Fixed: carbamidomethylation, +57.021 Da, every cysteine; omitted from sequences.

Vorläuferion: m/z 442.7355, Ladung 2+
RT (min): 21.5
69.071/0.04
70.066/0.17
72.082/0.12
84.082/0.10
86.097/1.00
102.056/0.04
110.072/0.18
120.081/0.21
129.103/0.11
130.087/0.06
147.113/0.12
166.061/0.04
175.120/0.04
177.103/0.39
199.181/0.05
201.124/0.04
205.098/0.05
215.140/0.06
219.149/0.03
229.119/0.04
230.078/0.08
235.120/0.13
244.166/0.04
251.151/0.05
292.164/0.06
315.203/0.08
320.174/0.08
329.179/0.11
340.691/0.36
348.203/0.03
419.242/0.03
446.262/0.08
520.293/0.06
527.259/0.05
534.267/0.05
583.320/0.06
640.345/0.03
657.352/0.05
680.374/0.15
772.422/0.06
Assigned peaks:
147.113: y(1)
446.262: y(4)
583.320: y(5)
292.164: y(5)(2+)
680.374: y(6)
340.691: y(6)(2+)
205.098: b(2)
129.103: y(1)-H2O
130.087: y(1)-NH3
177.103: a(2)
235.120: internal-PH
251.151: internal-HL
348.203: internal-PHL
419.242: internal-PHLA
534.267: internal-PHLAD
70.066: imm P
84.082: imm K-NH3
86.097: imm L/I
110.072: imm H
120.081: imm F
Sequence: GFPHLADK
Estimated probability: 0.99
Mods: none | Formula: C41H61N11O11 | Theoretical neutral mass: 883.4552 Da | Order not shown by the fragments: G1-F2, L5-D7

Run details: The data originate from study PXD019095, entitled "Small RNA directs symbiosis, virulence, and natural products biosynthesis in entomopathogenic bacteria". The sample material stems from Photorhabdus laumondii. The digesting enzyme was trypsin. The experiment used Q Exactive as its mass spectrometer.